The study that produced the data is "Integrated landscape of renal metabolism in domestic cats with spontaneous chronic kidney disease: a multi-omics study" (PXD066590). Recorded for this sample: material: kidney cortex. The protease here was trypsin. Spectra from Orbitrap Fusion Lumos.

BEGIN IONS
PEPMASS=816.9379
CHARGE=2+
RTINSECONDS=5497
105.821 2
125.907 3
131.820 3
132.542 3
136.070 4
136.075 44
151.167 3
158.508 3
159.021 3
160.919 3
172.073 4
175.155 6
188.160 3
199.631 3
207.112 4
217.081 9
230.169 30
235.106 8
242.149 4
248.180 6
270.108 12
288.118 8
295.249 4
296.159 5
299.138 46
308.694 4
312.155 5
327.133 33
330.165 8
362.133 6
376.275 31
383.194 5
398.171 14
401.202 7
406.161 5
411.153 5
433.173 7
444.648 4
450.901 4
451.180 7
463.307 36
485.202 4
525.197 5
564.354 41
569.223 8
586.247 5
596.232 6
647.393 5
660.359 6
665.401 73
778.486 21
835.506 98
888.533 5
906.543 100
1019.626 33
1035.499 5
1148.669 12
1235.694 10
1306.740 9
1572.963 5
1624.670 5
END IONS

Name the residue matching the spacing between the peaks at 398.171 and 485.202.
The gap amounts to 87.031; the matching residue is serine (S) at residue mass 87.032.

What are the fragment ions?
376.275 y1, 463.307 y2, 564.354 y3, 665.401 y4, 778.486 y5, 835.506 y6, 906.543 y7, 1019.626 y8, 1148.669 y9, 1235.694 y10, 1306.740 y11, 327.133 b2, 398.171 b3, 485.202 b4, 647.393 y4-18, 888.533 y7-18, 596.232 b5-18, 299.138 a2, 207.112 internal YA-28, 217.081 internal SE, 235.106 internal YA, 242.149 internal IAG, 270.108 internal ASE-18, 288.118 internal ASE, 312.155 internal SEI-18, 330.165 internal SEI, 401.202 internal ASEI, 451.180 internal YASE, 136.075 Y immonium, 230.169 tag ion

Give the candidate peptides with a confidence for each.
YYASEIAGLTTSK(tmt), probability 99%

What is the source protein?
Short/branched chain specific acyl-CoA dehydrogenase, mitochondrial (ACADSB, A0ABI7X857), residues 408 to 420.

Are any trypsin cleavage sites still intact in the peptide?
None were missed.